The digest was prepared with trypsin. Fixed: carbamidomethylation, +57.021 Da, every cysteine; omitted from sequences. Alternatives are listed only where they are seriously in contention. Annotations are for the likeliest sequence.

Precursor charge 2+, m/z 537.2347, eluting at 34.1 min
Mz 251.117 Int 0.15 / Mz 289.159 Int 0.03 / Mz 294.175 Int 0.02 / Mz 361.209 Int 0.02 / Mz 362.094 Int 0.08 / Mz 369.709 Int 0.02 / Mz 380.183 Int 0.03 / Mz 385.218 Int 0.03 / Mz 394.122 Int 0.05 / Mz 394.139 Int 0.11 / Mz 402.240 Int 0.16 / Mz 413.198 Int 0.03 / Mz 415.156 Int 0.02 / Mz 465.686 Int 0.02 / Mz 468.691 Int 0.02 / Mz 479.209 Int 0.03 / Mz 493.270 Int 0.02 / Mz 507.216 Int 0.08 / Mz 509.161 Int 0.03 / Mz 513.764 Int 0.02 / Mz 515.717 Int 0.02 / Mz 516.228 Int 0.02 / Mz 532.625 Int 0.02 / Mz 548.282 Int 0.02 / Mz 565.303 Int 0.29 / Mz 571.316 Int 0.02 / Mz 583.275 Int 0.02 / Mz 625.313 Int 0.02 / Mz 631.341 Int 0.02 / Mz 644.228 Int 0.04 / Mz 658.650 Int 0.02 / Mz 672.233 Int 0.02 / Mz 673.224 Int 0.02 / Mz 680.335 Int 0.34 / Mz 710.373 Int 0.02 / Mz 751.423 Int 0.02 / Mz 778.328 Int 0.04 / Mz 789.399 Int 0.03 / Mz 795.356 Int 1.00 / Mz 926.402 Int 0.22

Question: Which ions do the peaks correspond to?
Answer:
251.117: a2
289.159: y3
385.218: y4-NH3
394.122: int DDY
394.139: b3
402.240: y4
509.161: b4
548.282: y5-NH3
565.303: y5
644.228: a5
672.233: b5
680.335: y6
778.328: y7-NH3
795.356: y7
926.402: y8

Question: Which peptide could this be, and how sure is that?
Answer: {"FMDDYIGGR": "99%"}

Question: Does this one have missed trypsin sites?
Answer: Missed sites: 0.

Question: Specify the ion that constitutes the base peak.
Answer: At m/z 795.356 the ion is y7, which denotes the last 7 residues (DDYIGGR), charge 1+.

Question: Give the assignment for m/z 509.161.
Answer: m/z 509.161 corresponds to b4, i.e. the first 4 residues (FMDD), charge 1+.

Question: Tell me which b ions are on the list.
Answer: b3, b4 and b5.